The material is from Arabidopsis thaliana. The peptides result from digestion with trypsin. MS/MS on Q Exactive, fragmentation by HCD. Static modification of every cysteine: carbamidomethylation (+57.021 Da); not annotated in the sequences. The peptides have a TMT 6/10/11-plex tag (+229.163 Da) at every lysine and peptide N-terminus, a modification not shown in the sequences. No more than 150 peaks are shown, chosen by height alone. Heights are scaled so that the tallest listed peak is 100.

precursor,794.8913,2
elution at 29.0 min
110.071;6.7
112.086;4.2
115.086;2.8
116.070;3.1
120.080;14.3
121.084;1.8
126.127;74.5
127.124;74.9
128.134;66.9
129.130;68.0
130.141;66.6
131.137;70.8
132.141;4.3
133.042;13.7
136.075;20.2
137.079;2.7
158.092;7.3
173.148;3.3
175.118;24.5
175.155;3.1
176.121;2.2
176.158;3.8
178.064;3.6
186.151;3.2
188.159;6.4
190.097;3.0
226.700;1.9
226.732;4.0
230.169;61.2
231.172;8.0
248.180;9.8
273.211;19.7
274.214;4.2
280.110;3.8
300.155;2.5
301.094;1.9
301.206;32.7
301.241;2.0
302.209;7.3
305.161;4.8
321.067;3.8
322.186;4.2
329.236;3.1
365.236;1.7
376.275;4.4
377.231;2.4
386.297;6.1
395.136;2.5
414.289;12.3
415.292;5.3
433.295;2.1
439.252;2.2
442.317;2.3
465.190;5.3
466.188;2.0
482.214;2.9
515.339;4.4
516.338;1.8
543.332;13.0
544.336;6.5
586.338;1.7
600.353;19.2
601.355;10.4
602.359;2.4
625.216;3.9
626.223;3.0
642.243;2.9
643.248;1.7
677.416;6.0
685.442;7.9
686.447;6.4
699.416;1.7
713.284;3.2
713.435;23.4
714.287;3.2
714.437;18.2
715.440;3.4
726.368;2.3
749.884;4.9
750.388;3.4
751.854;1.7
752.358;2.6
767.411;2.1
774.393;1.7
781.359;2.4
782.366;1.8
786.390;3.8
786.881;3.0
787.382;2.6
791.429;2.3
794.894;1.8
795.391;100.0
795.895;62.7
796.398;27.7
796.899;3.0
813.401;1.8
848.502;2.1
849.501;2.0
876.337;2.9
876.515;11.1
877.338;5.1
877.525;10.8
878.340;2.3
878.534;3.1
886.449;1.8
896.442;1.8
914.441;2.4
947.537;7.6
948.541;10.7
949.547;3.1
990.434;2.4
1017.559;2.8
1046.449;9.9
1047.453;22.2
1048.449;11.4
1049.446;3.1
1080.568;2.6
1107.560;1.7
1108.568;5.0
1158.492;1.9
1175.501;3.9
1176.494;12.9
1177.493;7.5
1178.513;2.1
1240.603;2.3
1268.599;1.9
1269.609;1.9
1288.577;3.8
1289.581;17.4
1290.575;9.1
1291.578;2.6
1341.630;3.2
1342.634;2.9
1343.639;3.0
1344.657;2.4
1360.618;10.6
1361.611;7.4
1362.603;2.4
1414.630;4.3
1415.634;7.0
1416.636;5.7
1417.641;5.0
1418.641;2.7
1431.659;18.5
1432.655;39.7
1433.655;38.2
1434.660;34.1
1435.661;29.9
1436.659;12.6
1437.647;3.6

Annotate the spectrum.
175.118 is y1 +R; 322.186 is y2 +F; 482.214 is y3 +C; 642.243 is y4 +C; 713.284 is y5 +A; 876.337 is y6 +Y; 1046.449 is y8 +GI; 1175.501 is y9 +E; 1288.577 is y10 +L; 301.206 is b1 +A; 414.289 is b2 +L; 543.332 is b3 +E; 600.353 is b4 +G; 713.435 is b5 +I; 947.537 is b7 +YA; 1107.560 is b8 +C; 158.092 is y1-17; 305.161 is y2-17; 465.190 is y3-17; 625.216 is y4-17; 273.211 is a1; 386.297 is a2; 515.339 is a3; 685.442 is a5; 794.894 is prec^2; 300.155 is int. LEG; 321.067 is int. CC; 395.136 is int. YAC; 112.086 is imm R-17; 120.080 is imm F; 133.042 is imm C(cam); 136.075 is imm Y; 230.169 is whole tag; 126.127 is reporter ion; 127.124 is reporter ion; 128.134 is reporter ion; 129.130 is reporter ion; 130.141 is reporter ion; 131.137 is reporter ion; 121.084 is imm F isotope; 132.141 is reporter ion isotope; 137.079 is imm Y isotope; 176.121 is y1 isotope; 231.172 is whole tag isotope; 274.214 is a1 isotope; 302.209 is b1 isotope; 415.292 is b2 isotope; 466.188 is y3-17 isotope; 516.338 is a3 isotope; 544.336 is b3 isotope; 601.355 is b4 isotope; 602.359 is b4 2nd isotope; 626.223 is y4-17 isotope; 643.248 is y4 isotope; 686.447 is a5 isotope; 714.437 is b5 isotope; 715.440 is b5 2nd isotope

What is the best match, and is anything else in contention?
ALEGIYACCFR (confidence 99%)

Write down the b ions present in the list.
b1, b2, b3, b4, b5, b7 and b8.

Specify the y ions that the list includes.
y1, y2, y3, y4, y5, y6, y8, y9 and y10.